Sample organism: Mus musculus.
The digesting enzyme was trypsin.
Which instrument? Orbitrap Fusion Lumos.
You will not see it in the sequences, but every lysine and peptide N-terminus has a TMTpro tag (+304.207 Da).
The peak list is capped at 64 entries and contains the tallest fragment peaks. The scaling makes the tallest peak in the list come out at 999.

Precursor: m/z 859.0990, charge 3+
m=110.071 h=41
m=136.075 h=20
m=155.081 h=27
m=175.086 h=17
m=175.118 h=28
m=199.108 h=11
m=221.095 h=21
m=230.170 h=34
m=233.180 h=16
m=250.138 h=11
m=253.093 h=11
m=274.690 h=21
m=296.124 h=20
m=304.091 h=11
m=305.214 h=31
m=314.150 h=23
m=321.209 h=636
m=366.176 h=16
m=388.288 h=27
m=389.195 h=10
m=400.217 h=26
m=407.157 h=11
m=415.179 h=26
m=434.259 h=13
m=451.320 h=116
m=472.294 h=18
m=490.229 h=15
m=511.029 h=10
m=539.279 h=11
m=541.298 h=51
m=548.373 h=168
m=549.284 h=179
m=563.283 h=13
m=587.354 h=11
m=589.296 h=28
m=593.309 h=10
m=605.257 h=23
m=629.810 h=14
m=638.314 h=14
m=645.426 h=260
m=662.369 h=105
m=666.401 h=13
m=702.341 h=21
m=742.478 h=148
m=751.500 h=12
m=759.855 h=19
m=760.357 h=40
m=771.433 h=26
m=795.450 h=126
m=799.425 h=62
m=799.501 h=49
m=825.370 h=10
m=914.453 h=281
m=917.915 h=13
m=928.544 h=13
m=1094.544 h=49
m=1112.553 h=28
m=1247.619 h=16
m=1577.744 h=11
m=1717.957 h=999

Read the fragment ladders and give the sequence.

Charge 3+ and m/z 859.0990 put the neutral mass of the precursor at 2574.275 Da.

y ions in order from the C-terminus, measured from water plus a proton (19.018):
y1 451.320: +432.302 = K(+304.21)
y2 548.373: +97.053 = P
y3 645.426: +97.053 = P
y4 742.478: +97.052 = P
y5 799.501: +57.023 = G
y6 928.544: +129.043 = E
End of the y ladder to MH+: 1646.74 = an unread stretch

b series | from N-terminus | start H+ (1.007):
b1 434.259: +433.252 = E with the terminal +304.21
b2 549.284: +115.025 = D
b3 662.369: +113.085 = L/I
b4 799.425: +137.056 = H
b5 914.453: +115.028 = D
b7 1112.553: +198.100 = a mass that would fit P + T

Across the two ladders, b 1112.553 to the complement of y 928.544: 535.19 = an unread stretch

From these steps alone: EDLHD<198.100><535.19>EGPPPK. Each L may be isoleucine.

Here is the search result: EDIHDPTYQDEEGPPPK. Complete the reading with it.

Gap 198.100 -> PT (198.100)
Gap 535.19 -> YQDE (535.191)
Whole peptide: calculated 2574.274 Da, measured 2574.275.

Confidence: 0.99
Peak assignments:
110.071: Imm-H
136.075: Imm-Y
274.690: y2²⁺
305.214: whole tag
366.176: internal-DIH
400.217: b4²⁺
407.157: internal-YQD
434.259: b1
451.320: y1
490.229: internal-PTYQ
548.373: y2
549.284: b2
605.257: internal-PTYQD
638.314: b8²⁺
645.426: y3
662.369: b3
702.341: b9²⁺
742.478: y4
759.855: b10²⁺
771.433: a4
799.425: b4
799.501: y5
914.453: b5
928.544: y6
1094.544: b7-H2O
1112.553: b7